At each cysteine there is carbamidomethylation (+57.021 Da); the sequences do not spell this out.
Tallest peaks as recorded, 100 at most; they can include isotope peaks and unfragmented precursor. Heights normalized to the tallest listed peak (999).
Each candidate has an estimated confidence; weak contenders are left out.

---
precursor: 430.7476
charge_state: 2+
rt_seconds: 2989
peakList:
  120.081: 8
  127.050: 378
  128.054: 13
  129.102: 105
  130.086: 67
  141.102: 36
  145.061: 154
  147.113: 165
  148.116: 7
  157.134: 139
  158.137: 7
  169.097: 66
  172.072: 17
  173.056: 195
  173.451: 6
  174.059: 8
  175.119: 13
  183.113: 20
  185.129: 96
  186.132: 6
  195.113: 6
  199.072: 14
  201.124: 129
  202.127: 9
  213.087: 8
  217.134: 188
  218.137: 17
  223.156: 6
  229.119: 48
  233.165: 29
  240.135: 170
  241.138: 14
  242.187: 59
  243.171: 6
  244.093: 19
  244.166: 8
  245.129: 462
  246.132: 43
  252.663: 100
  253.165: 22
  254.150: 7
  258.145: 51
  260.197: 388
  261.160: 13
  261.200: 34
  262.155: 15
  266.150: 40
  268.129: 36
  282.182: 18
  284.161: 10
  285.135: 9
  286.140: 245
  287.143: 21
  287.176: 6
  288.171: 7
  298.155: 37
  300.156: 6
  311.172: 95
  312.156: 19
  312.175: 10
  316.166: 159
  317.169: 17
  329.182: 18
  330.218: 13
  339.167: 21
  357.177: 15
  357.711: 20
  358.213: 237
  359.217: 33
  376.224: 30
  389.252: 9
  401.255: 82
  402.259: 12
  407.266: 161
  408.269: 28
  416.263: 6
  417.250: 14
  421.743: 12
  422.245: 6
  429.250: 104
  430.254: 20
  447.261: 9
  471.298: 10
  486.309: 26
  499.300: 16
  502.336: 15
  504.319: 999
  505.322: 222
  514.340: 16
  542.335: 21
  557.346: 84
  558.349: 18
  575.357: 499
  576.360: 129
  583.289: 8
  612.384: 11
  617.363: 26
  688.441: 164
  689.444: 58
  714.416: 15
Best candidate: GDLAPFLK (confidence 99%)
Monoisotopic mass: 859.4804 Da
Error: +0.3 ppm
Explained intensity: 81%
Source protein: Hydrogenase-4 component A, iron-sulfur cluster containing subunit (hyfA, A0AA86ANB0)
Residues: 172-179
Protein's organism: Sulfurospirillum multivorans
Neutral mass: 859.481 Da
Labelled peaks: 120.08 is immonium F, 129.10 is y(1)-H2O, 130.09 is y(1)-NH3, 141.10 is int AP-CO, 145.06 is a(2), 147.11 is y(1), 148.12 is y(1) isotope, 157.13 is int LA-CO, 158.14 is int LA-CO isotope, 169.10 is int AP, 173.06 is b(2), 174.06 is b(2) isotope, 185.13 is int LA, 186.13 is int LA isotope, 201.12 is int DL-CO, 202.13 is int DL-CO isotope, 217.13 is int PF-CO, 218.14 is int PF-CO isotope, 229.12 is int DL, 233.17 is int FL-CO, 242.19 is y(2)-H2O, 243.17 is y(2)-NH3, 245.13 is int PF, 246.13 is int PF isotope, 252.66 is y(4)++, 253.17 is y(4)++ isotope, 258.15 is a(3), 260.20 is y(2), 261.16 is int FL, 261.20 is y(2) isotope, 268.13 is b(3)-H2O, 282.18 is int LAP, 286.14 is b(3), 287.14 is b(3) isotope, 300.16 is int DLA, 316.17 is int APF, 317.17 is int APF isotope, 329.18 is a(4), 339.17 is b(4)-H2O, 357.18 is b(4), 358.21 is int PFL, 359.22 is int PFL isotope, 407.27 is y(3), 408.27 is y(3) isotope, 421.74 is precursor-H2O++, 422.25 is precursor-H2O++ isotope, 429.25 is int LAPF, 430.25 is int LAPF isotope, 486.31 is y(4)-H2O, 504.32 is y(4), 505.32 is y(4) isotope, 575.36 is y(5), 576.36 is y(5) isotope, 583.29 is b(6)-H2O, 688.44 is y(6), 689.44 is y(6) isotope

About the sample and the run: Organisms in this study: Sulfurospirillum multivorans and Sulfurospirillum cavolei NBRC 109482. enzyme=trypsin. Mass spectrometer Orbitrap Fusion, fragmentation HCD.